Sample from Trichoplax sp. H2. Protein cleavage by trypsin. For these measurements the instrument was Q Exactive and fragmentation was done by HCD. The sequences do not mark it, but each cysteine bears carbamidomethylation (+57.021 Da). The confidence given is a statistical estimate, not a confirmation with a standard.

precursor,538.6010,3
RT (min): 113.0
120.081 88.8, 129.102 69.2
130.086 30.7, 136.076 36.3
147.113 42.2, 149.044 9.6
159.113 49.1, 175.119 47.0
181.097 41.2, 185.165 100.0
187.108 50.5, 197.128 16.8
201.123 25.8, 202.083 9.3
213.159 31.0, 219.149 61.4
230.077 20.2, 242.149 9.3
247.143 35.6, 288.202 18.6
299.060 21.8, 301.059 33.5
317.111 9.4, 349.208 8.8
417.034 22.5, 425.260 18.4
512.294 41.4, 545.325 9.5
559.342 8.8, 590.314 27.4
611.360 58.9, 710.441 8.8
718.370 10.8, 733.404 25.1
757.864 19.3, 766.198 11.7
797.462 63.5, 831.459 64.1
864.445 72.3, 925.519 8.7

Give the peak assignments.
| m/z | ion |
|---|---|
| 175.119 | y1 |
| 288.202 | y2 |
| 425.260 | y3 |
| 512.294 | y4 |
| 611.360 | y5 |
| 797.462 | y7 |
| 925.519 | y8 |
| 757.864 | y14^2 |
| 187.108 | b2 |
| 159.113 | a2 |
| 317.111 | internal-SND |

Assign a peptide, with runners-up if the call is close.
- VSNDSDAQSVVSHLR - 0.99
Probably co-isolated: IVMTSPVTTK (2+), giving y1 147.113, b2 213.159, y3 349.208, y5 545.325, y7 733.404, y8 864.445